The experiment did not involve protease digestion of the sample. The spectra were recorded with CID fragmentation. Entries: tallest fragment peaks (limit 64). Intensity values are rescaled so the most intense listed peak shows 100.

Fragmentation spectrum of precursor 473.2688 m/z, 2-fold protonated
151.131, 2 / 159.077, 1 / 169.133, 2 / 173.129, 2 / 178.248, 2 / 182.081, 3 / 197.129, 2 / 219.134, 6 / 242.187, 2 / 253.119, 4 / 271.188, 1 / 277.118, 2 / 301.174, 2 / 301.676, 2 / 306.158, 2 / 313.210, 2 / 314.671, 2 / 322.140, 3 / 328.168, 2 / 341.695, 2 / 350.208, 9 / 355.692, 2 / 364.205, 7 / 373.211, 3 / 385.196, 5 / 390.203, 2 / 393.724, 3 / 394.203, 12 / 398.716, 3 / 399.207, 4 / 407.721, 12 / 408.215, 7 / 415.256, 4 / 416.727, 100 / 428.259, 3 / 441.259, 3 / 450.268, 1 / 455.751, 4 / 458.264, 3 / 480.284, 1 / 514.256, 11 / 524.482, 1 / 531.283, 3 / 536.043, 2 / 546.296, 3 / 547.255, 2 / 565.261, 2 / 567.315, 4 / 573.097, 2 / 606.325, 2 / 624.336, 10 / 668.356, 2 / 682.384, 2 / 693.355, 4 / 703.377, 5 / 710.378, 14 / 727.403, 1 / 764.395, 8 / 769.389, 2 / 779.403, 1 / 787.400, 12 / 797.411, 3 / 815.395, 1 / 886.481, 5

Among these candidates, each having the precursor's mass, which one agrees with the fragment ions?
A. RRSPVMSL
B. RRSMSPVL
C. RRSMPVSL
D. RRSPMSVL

C, i.e. RRSMPVSL.

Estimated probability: 0.99
Ions assigned: 219.134: y2; 306.158: b5-NH3++; 313.210: b2; 314.671: b5++; 328.168: int MPV; 355.692: b6-NH3++; 364.205: b6++; 398.716: b7-H2O++; 399.207: b7-NH3++; 407.721: b7++; 415.256: y4; 514.256: b4-NH3; 531.283: b4; 546.296: y5; 710.378: b6-NH3; 727.403: b6; 797.411: b7-NH3
Probable co-eluting peptide: SAYGSVKAY (2+), giving 159.077: b2; 182.081: y1; 253.119: y2; 322.140: b3; 480.284: y4; 565.261: b6; 567.315: y5; 624.336: y6; 693.355: b7; 764.395: b8; 787.400: y7